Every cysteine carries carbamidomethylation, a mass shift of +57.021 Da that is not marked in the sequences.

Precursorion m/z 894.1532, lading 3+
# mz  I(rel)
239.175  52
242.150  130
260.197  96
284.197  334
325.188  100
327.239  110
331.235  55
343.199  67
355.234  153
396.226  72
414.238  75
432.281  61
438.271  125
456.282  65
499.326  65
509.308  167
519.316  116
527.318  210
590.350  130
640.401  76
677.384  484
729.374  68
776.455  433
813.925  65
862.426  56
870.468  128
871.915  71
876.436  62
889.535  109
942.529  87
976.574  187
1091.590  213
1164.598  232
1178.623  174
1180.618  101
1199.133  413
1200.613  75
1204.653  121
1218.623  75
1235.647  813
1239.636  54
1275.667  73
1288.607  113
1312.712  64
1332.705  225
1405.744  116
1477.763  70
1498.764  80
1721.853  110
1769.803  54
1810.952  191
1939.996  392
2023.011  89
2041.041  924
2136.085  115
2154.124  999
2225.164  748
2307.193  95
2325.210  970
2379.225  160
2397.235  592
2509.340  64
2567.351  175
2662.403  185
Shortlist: unknown
Measured neutral mass: 2679.438 Da

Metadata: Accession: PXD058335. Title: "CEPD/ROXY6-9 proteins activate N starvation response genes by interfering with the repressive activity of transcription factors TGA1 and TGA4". Material from Arabidopsis thaliana was analysed. Digestion of the proteins employed trypsin. MS instrument: Q Exactive HF. Processing: isotope clusters collapsed and converted to charge 1; other peaks left as measured.